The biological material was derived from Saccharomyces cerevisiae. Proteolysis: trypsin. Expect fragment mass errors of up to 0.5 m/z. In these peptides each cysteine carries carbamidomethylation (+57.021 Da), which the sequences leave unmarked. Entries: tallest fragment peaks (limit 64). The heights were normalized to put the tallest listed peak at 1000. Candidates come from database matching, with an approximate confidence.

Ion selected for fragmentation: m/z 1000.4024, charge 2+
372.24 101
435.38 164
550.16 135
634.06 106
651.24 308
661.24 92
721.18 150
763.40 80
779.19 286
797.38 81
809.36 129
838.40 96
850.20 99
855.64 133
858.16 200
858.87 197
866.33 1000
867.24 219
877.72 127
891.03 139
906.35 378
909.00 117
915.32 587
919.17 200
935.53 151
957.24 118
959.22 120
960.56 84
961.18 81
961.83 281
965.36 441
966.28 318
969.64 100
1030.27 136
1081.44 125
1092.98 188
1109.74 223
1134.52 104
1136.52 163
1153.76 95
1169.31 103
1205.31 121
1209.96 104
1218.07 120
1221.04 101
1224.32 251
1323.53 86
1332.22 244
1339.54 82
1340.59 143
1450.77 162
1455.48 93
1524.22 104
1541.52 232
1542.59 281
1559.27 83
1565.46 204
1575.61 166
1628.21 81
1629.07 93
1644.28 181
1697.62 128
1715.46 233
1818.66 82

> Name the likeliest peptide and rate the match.
GNLSSSDDDDQSQTDNSSK - 99%

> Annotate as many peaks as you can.
372.24 b4, 435.38 y4, 550.16 y5, 651.24 y6, 661.24 b7, 779.19 y7, 866.33 y8, 867.24 y8 iso1, 915.32 y17²⁺, 1134.52 b11, 1224.32 y11, 1339.54 y12, 1541.52 y14, 1565.46 b15, 1697.62 y16-H2O, 1715.46 y16

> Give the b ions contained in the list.
b4, b7, b11 and b15.

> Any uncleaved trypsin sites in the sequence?
No.